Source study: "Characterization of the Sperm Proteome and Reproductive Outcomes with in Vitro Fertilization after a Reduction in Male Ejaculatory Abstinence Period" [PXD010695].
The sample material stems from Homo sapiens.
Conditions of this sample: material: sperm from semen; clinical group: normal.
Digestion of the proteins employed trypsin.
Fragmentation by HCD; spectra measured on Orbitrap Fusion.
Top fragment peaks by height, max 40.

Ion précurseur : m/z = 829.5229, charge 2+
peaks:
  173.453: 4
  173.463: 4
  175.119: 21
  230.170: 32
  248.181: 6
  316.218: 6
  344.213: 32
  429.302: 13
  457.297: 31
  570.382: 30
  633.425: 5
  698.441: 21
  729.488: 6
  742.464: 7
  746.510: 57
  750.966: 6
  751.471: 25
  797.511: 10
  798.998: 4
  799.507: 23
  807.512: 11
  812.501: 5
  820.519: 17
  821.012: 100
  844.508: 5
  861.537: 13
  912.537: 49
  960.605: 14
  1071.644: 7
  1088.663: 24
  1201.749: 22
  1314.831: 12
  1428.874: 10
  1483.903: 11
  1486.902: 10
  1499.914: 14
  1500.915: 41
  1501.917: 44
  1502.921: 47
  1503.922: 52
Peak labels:
y1	175.119
y3	633.425
y4	746.510
y5	861.537
y6	960.605
y7	1088.663
y8	1201.749
y9	1314.831
b1	344.213
b2	457.297
b3	570.382
b4	698.441
b5	797.511
b6	912.537
b9 2+	742.464
y4-NH3	729.488
y5-NH3	844.508
y7-NH3	1071.644
a1	316.218
a2	429.302
p-H2O 2+	820.519
p-NH3 2+	821.012
whole tag	230.170
Proposed peptides:
#1 [TMT6plex]-NLLQVDLTK[TMT6plex]R (prob. 99%)
Calculated mass: 1657.0292 Da; Error: +1.2 ppm; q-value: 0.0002; Measured neutral mass: 1657.031 Da